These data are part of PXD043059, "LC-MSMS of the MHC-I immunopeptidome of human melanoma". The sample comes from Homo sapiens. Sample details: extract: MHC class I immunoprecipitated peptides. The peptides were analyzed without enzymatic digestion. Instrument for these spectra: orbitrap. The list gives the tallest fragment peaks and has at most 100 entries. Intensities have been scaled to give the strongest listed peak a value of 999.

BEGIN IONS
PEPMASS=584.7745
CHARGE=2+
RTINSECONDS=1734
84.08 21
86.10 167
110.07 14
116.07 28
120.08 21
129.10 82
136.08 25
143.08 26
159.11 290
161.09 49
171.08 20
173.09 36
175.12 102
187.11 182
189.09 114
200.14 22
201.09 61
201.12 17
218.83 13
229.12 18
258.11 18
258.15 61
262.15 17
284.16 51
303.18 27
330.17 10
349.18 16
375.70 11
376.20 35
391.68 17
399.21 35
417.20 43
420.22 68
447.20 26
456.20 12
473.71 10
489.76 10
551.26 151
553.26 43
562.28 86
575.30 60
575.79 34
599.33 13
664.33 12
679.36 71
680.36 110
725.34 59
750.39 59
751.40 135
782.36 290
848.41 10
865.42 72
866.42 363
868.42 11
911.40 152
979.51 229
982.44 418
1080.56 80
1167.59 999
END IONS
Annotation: y1 +R 175.12; y3 +SH 399.21; y4 +Y 562.28; y5 +Y 725.34; y6 +G 782.36; y6(2+) 391.68; y7 +E 911.40; y7(2+) 456.20; y8 +A 982.44; b2 +SV 187.11; b3 +A 258.15; y7-H2O(2+) 447.20; a2 159.11; int(AEG) 258.11; imm(H) 110.07; imm(Y) 136.08
Interpretation: SVAEGYYSHR (confidence 0.99)
From protein: Caspase-6 (CASP6, P55212); Order taken from the database: S1-V2, S8-H9
Likely interfering peptide: STIDAKMASSR [z=2] - b2 189.09; y2 262.15; y3 349.18; b4 417.20; y4 420.22; y5 551.26; y6 679.36; y7 750.39; y8 865.42